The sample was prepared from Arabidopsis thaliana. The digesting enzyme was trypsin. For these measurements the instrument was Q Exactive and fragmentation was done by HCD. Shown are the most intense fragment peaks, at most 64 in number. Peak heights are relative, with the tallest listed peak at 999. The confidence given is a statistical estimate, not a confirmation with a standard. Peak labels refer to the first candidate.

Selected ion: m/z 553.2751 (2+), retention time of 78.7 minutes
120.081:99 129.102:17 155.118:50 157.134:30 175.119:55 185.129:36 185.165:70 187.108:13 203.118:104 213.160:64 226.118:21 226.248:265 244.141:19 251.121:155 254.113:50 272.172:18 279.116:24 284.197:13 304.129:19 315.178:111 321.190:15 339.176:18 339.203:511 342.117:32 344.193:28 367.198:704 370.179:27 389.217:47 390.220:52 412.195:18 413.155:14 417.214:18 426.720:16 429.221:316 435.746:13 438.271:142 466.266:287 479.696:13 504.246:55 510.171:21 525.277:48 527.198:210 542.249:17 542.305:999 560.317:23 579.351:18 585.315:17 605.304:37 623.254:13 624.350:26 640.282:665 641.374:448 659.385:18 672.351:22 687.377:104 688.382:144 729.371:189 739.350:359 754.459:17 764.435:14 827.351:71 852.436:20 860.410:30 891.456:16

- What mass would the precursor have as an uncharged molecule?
  Using (m/z − 1.00728) × 2, the mass is 1104.536 Da.

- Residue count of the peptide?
  10 residues.

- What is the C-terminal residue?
  Residue: arginine (R).

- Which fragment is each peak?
  175.119 -> y1 +R, 342.117 -> y2 +S(+79.97), 413.155 -> y3 +A, 527.198 -> y4 +N, 640.282 -> y5 +L, 739.350 -> y6 +V, 370.179 -> y6^2, 852.436 -> y7 +L, 426.720 -> y7^2, 254.113 -> b3 +(-17.03)-QAA, 367.198 -> b4 +L, 466.266 -> b5 +V, 579.351 -> b6 +L, 764.435 -> b8 +NA, 244.141 -> y2-H3PO4, 315.178 -> y3-H3PO4, 429.221 -> y4-H3PO4, 510.171 -> y4-NH3, 542.305 -> y5-H3PO4, 623.254 -> y5-NH3, 641.374 -> y6-H3PO4, 321.190 -> y6-H3PO4^2, 754.459 -> y7-H3PO4, 226.118 -> a3, 339.203 -> a4, 438.271 -> a5, 157.134 -> AL-CO internal, 185.129 -> AL internal, 185.165 -> LV-CO internal, 213.160 -> LV internal, 284.197 -> ALV internal

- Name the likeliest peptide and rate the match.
  (-17.03)-QAALVLNAS(+79.97)R, probability 99%

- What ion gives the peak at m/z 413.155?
  m/z 413.155 is identified as y3, representing the last 3 residues (ASR), charge 1+.